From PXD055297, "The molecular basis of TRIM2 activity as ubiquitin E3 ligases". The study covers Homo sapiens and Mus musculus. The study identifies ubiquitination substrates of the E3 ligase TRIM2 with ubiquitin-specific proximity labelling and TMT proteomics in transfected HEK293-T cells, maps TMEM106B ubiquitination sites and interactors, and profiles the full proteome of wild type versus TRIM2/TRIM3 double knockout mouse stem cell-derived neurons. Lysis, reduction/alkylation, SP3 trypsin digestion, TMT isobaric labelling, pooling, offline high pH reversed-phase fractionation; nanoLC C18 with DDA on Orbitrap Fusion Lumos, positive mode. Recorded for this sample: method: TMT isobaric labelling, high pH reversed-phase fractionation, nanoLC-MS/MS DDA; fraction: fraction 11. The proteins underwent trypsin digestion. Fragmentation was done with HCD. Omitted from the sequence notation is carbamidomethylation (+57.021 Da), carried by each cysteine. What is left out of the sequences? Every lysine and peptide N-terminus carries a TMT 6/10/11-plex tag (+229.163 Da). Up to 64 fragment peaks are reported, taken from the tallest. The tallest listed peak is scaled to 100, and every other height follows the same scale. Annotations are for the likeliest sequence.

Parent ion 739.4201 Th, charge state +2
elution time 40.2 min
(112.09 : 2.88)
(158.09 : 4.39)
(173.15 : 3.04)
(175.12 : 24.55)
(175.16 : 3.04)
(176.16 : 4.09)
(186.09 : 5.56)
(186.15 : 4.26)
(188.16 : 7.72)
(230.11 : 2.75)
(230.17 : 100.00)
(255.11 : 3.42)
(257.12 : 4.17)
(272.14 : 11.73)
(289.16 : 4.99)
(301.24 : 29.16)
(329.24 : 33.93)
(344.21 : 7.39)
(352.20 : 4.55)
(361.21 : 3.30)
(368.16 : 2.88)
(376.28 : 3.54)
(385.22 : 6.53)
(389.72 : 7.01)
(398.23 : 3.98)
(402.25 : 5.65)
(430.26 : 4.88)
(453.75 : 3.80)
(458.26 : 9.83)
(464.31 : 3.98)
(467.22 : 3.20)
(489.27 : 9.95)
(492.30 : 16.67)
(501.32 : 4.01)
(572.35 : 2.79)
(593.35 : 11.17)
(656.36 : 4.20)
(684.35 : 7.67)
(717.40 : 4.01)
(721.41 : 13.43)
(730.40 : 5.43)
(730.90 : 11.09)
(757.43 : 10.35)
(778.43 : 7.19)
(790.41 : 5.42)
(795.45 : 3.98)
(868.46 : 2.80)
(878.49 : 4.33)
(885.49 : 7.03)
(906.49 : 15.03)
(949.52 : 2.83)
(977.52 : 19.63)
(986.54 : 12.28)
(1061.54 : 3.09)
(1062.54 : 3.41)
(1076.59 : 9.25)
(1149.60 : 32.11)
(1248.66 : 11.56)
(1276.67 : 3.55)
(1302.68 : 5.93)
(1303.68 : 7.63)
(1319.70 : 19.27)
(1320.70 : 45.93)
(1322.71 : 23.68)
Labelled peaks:
ion	m/z
imm(R-NH3)	112.09
y1-NH3	158.09
y1	175.12
internal QG	186.09
internal TQ	230.11
whole tag	230.17
internal GQA	257.12
y2-NH3	272.14
y2	289.16
a1	301.24
b1	329.24
y3-NH3	385.22
y3	402.25
a2	464.31
b2	492.30
y4	501.32
y5	572.35
b3	593.35
b4	721.41
prec-NH3++	730.90
y7	757.43
b5	778.43
y8-NH3	868.46
a6	878.49
y8	885.49
b6	906.49
b7	977.52
y9	986.54
b8	1076.59
y10	1149.60
Peptide call: VYTQGQAVLNR
Reliability: 99%
Formula: C62[13C]4H109N18[15N]O19
Monoisotopic mass: 1476.8252 Da
Precursor error: +0.3 ppm
Cleavages seen: 10 of 10
Precursor neutral mass: 1476.826 Da
Residues the ladder does not order: none